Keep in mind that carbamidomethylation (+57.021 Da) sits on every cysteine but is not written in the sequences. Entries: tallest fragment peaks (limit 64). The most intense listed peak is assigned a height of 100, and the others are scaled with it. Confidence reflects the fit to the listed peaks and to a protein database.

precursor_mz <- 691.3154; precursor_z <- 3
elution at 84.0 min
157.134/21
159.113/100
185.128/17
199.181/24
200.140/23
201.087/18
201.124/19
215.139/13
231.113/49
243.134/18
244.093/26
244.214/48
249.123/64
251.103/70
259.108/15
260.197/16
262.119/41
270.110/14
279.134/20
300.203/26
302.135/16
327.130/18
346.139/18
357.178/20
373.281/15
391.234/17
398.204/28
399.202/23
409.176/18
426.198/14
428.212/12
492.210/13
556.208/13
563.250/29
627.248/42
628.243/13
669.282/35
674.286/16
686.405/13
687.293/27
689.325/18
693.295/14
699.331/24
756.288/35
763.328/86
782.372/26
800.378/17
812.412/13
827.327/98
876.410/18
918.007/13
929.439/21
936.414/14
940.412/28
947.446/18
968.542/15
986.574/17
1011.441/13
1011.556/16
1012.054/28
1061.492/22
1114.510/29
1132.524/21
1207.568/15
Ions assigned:
| m/z | ion |
|---|---|
| 409.18 | y3 |
| 556.21 | y4 |
| 627.25 | y5 |
| 756.29 | y6 |
| 827.33 | y7 |
| 940.41 | y8 |
| 1011.44 | y9 |
| 563.25 | y10++ |
| 687.29 | b7 |
| 800.38 | b8 |
| 947.45 | b9 |
| 1061.49 | b10 |
| 1132.52 | b11 |
| 492.21 | y4-CH4SO |
| 763.33 | y7-CH4SO |
| 876.41 | y8-CH4SO |
| 270.11 | b3-H2O |
| 327.13 | b4-H2O |
| 426.20 | b5-H2O |
| 669.28 | b7-H2O |
| 782.37 | b8-H2O |
| 929.44 | b9-H2O |
| 1114.51 | b11-H2O |
| 357.18 | NEI internal |
Match: EGTGVNEIFNALAEAM[Oxidation]M[Oxidation]DK - near certain
Formula: C86H138N22O33S2 | Theoretical neutral mass: 2070.9238 Da | Mass error: +0.3 ppm | Precursor neutral mass: 2070.924 Da

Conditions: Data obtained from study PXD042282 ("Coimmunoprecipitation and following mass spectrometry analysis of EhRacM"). Sample organism: Entamoeba histolytica HM-1:IMSS. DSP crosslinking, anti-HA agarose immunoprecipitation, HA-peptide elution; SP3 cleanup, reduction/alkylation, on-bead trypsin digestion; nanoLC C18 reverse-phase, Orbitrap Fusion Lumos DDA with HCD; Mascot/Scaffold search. Sample details: strain: HM-1:IMSS; material: trophozoites; genotype: HA-EhRacM overexpression; treatment: DSP crosslinking; medium: BIS medium; extract: anti-HA co-immunoprecipitation eluate. Digestion was done with trypsin. Measurements were performed with Orbitrap Fusion Lumos as the instrument.